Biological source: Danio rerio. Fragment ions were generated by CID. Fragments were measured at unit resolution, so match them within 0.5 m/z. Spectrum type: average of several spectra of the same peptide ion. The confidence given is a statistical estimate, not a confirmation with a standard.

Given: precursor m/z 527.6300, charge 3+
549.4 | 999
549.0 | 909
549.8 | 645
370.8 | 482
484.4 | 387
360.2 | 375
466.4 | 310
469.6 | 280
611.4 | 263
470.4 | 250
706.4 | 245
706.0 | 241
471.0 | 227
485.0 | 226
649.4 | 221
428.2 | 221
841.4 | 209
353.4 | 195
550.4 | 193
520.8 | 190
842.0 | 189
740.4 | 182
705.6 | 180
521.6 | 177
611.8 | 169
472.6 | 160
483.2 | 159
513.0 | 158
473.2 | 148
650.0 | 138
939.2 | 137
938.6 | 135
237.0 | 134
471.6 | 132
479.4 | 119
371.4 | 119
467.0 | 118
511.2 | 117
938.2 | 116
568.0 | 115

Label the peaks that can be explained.
- 360.2: y3 +QGR
- 473.2: y4 +I
- 740.4: y7 +PLG
- 370.8: y7(2+)
- 428.2: y8(2+) +D
- 549.4: y10(2+) +NQ
- 649.4: y12(2+) +SI
- 706.0: y13(2+) +I
- 484.4: b5
- 841.4: b8 +NQD
- 938.6: b9 +P
- 611.4: b12(2+) +LGI

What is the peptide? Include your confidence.
AVISINQDPLGIQGR (high, 99%)